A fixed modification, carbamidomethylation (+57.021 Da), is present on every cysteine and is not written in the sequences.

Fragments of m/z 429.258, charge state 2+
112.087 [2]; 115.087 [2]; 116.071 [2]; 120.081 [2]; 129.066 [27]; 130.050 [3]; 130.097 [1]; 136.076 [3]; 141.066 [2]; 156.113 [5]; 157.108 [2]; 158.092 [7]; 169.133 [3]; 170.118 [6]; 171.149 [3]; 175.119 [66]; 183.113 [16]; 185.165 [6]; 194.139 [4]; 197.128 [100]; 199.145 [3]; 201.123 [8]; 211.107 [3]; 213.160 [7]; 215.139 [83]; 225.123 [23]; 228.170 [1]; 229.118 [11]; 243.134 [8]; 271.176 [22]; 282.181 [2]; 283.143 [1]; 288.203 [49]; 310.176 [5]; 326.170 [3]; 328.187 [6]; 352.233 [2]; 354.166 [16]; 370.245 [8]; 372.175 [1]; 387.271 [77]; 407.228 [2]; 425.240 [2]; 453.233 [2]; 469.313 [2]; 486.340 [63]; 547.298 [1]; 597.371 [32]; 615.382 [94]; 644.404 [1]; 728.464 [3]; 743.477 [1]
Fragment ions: 175.119 = y(1); 288.203 = y(2); 387.271 = y(3); 486.340 = y(4); 615.382 = y(5); 728.464 = y(6); 243.134 = b(2); 372.175 = b(3); 157.108 = y(1)-H2O; 158.092 = y(1)-NH3; 271.176 = y(2)-NH3; 370.245 = y(3)-NH3; 469.313 = y(4)-NH3; 597.371 = y(5)-H2O; 225.123 = b(2)-H2O; 354.166 = b(3)-H2O; 453.233 = b(4)-H2O; 215.139 = a(2); 171.149 = int(VV-CO); 185.165 = int(VL-CO); 199.145 = int(VV); 201.123 = int(EV-CO); 211.107 = int(EV-H2O); 213.160 = int(VL); 229.118 = int(EV); 310.176 = int(EVV-H2O); 328.187 = int(EVV); 112.087 = imm(R-NH3)
Peptide candidates: {"EIEVVLR": "about even", "ELEVVLR": "about even"}
Precursor neutral mass: 856.501 Da

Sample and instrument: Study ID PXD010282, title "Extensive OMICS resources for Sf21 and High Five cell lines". Species in the dataset: Spodoptera frugiperda and Trichoplusia ni. Sample conditions: strain: Sf21; material: cells; extract: tryptic peptides, high pH reversed-phase prefractionated; method: MaxQuant Andromeda peak list, HCD FTMS. The protease used was trypsin. Where isotope peaks gave a fragment's charge, it was converted to its singly charged m/z.